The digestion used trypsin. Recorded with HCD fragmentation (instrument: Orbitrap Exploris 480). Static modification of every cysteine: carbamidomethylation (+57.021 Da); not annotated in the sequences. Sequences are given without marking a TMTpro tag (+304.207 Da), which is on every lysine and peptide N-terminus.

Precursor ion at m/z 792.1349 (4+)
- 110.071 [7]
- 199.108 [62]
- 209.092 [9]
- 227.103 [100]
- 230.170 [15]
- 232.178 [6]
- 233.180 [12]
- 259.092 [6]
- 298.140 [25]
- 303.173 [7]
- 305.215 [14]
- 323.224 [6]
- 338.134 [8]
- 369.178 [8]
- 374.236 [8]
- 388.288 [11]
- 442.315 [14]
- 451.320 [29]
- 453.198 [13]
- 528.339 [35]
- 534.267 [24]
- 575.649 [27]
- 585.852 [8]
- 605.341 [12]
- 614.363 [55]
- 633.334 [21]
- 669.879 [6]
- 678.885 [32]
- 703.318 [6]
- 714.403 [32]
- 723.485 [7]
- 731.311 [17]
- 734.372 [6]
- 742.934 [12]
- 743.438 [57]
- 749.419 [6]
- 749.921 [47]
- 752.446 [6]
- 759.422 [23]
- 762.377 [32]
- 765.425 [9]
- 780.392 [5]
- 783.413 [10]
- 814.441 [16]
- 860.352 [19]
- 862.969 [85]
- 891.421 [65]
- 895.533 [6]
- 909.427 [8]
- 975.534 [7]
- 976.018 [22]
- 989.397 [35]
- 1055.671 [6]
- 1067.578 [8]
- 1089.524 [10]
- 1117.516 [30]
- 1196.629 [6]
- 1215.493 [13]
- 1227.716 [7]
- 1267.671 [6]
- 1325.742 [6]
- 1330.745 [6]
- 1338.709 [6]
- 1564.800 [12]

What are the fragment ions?
227.103 = internal-EP, 862.969 = y11 2+, 891.421 = b5-H3PO4, 199.108 = internal-EP-CO, 614.363 = y6 2+, 749.921 = y9 2+, 989.397 = b5, 528.339 = y4 2+, 762.377 = b4-H3PO4, 714.403 = y8 2+, 678.885 = y7 2+, 1117.516 = b7-H3PO4, 451.320 = y1, 575.649 = y11 3+, 298.140 = internal-PEA, 534.267 = b2-H3PO4, 976.018 = y13 2+, 633.334 = b3-H3PO4, 860.352 = b4, 731.311 = b3, 814.441 = y10 2+, 305.215 = cleaved tag, 442.315 = y2 2+, 1215.493 = b7, 453.198 = internal-EPEP, 209.092 = internal-EP-H2O, 585.852 = y5 2+, 369.178 = internal-PEAA, 1227.716 = y6, 669.879 = y7-H2O 2+, 703.318 = a3, 259.092 = internal-EE, 1055.671 = y4

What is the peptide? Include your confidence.
S(ph)CVEEPEPEPEAAEGDGDKK [firm]

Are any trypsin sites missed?
1 left uncut: after K19.

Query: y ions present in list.
y1, y2, y4, y5, y6, y7, y8, y9, y10, y11 and y13.

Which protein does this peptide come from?
Hepatoma-derived growth factor (HDGF, P51858), residues 107 to 126.